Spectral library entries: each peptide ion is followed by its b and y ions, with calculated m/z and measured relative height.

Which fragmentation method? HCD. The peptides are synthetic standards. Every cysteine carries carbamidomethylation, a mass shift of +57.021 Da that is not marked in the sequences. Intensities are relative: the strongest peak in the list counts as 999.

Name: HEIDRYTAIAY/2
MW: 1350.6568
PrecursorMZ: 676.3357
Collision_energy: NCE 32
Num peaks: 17
182.081 420 y1
253.118 310 y2
267.109 390 b2
380.193 50 b3
458.220 320 b7++
493.738 999 b8++
495.220 70 b4
550.280 539 b9++
585.799 320 b10++
857.452 50 y7
915.432 70 b7
972.479 120 y8
986.469 649 b8
1085.563 320 y9
1099.553 250 b9
1170.590 90 b10
1214.605 210 y10

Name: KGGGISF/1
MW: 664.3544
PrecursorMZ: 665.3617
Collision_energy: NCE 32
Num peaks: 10
166.086 30 y1
186.124 50 b2
243.145 90 b3
253.118 280 y2
300.167 230 b4
366.202 30 y3
413.251 999 b5
480.245 20 y5
500.283 380 b6
537.267 60 y6

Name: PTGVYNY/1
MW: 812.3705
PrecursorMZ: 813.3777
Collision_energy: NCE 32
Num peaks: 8
199.108 330 b2
256.129 799 b3
296.124 270 y2
355.198 999 b4
459.187 90 y3
518.261 270 b5
615.277 140 y5
632.304 90 b6

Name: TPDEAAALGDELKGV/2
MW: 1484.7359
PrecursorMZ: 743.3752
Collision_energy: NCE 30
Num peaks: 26
118.086 70 y1
175.108 90 y2
199.108 250 b2
303.203 999 y3
314.135 360 b3
416.287 290 y4
443.177 490 b4
514.214 539 b5
545.329 180 y5
585.251 380 b6
656.289 490 b7
660.356 90 y6
684.836 260 b14++
692.851 500 y14++
717.378 669 y7
769.373 310 b8
826.394 50 b9
830.462 589 y8
901.499 619 y9
941.421 210 b10
972.536 659 y10
1043.573 350 y11
1070.464 380 b11
1172.616 150 y12
1183.548 220 b12
1287.643 330 y13

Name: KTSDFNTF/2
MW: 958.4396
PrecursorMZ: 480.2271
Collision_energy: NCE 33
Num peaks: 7
166.086 999 y1
230.150 50 b2
267.134 300 y2
432.209 390 b4
579.277 330 b5
693.320 300 b6
794.368 80 b7

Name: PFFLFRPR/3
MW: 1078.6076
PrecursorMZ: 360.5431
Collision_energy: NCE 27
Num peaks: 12
175.119 40 y1
245.128 30 b2
272.172 60 y2
288.174 20 y4++
344.716 60 y5++
392.197 10 b3
418.250 450 y6++
428.273 10 y3
491.785 999 y7++
575.341 40 y4
688.425 40 y5
835.494 10 y6

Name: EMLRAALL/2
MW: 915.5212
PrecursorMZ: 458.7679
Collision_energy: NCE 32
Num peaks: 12
132.102 999 y1
245.186 313 y2
261.090 75 b2
301.160 30 b5++
336.679 15 b6++
530.276 104 b4
543.361 209 y5
601.313 149 b5
656.445 656 y6
672.350 984 b6
785.434 656 b7
787.486 119 y7

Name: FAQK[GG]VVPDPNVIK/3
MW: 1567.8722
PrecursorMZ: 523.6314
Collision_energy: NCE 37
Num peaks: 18
147.113 60 y1
219.113 170 b2
260.197 50 y2
285.684 20 y5++
295.158 30 b4++
343.198 10 y6++
344.692 30 b5++
347.171 120 b3
359.265 50 y3
391.724 90 y7++
473.308 40 y4
570.361 999 y5
589.309 130 b4
685.388 90 y6
688.378 230 b5
782.441 460 y7
787.446 20 b6
881.509 40 y8

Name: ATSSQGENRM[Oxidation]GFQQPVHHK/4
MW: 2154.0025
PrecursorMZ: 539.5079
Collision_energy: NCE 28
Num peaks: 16
147.113 44 y1
173.092 485 b2
284.172 132 y2
309.180 103 y5++
421.231 44 y3
560.939 176 y14+++
603.625 220 y15+++
617.352 749 y5
632.636 323 y16+++
661.646 999 y17+++
695.329 59 y18+++
745.410 44 y6
747.873 103 y12++
840.905 470 y14++
873.469 44 y7
904.934 103 y15++

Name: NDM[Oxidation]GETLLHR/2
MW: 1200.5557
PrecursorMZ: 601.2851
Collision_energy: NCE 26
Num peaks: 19
175.119 360 y1
230.077 300 b2
312.178 569 y2
377.113 260 b3
413.233 30 y7++
425.262 400 y3
434.134 50 b4
486.750 999 y8++
538.346 250 y4
544.264 689 y9++
563.177 130 b5
639.394 549 y5
664.224 40 b6
768.436 160 y6
777.308 60 b7
825.458 979 y7
890.392 60 b8
972.493 280 y8
1027.451 140 b9